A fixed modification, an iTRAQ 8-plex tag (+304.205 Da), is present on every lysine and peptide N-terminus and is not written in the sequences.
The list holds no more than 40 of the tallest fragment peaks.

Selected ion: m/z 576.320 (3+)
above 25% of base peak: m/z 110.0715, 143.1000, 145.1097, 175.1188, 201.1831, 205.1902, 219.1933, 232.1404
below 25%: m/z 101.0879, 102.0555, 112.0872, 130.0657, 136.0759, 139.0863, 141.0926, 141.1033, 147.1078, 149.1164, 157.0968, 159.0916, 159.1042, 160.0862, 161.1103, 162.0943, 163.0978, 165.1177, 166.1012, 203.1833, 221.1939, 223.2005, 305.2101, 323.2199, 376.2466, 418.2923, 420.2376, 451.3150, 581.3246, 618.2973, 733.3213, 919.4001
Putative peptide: AKWDAWEGR
Probability: 99%
Could also be: none in contention
Modified residues: only the fixed ones | Chemical formula: C65[13C]14H119N21[15N]2O20 | Theoretical neutral mass: 1725.9412 Da | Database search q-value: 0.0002 | Protein: Acyl-CoA binding domain containing 7 (A0A3Q1FUJ5) | Protein positions: 55-63 | Species: Acanthochromis polyacanthus | Neutral mass: 1725.938 Da
Marked peaks: 102.0555 [Imm-E], 112.0872 [Imm-R-NH3], 159.0916 [Imm-W], 175.1188 [y1], 232.1404 [y2], 305.2101 [whole tag], 376.2466 [b1], 618.2973 [y5], 733.3213 [y6], 919.4001 [y7]

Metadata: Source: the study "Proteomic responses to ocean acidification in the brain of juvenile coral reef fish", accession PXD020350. Organism: Acanthochromis polyacanthus. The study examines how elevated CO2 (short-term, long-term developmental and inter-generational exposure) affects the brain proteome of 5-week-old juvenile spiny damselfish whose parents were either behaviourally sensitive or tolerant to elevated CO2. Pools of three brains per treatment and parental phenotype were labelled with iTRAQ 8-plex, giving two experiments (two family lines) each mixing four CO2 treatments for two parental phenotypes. Sample conditions: material: whole brain; time: juvenile, 5 weeks old; extract: protein, tryptic peptides, SCX fractionated; mixed channels: control and elevated CO2 (short-term, long-term, inter-generational) for sensitive and tolerant parental phenotypes. Enzymatic digestion was performed using trypsin. The instrument was Q Exactive HF.